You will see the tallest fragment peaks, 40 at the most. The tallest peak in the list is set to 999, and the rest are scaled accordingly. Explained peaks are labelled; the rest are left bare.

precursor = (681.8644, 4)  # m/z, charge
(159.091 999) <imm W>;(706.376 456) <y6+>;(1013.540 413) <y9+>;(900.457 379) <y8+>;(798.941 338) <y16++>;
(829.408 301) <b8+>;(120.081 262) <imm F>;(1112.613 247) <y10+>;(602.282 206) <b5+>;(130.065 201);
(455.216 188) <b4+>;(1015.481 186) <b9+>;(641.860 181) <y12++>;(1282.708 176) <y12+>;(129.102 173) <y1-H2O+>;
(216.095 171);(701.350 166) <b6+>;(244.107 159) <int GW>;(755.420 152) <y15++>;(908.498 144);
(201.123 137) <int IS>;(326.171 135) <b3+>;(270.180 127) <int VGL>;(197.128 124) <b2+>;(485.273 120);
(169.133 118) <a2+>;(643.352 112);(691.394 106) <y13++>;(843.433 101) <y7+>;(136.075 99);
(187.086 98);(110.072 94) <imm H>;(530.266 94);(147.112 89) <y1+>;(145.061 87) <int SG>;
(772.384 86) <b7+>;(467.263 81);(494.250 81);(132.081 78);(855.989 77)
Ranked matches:
1. PVEEFVAGWISGAVGLVLGHPFDTVK (confident)
Error: -1.4 ppm; Share of listed intensity explained: 82%; Bonds covered: 18 of 25; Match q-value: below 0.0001; Protein match: Solute carrier family 25 member 45 (Slc25a45, Q8CFJ7); Location: 2-27; Taxon: Mus musculus; Order taken from the database: P1-V2, G12-A13, G15-L16, P21-V25

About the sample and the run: The sample under study is from Mus musculus. Experimental condition: genotype: wild type; material: spleen; extract: integral membrane fraction (carbonate-extracted); time: adult. The digesting enzyme was trypsin.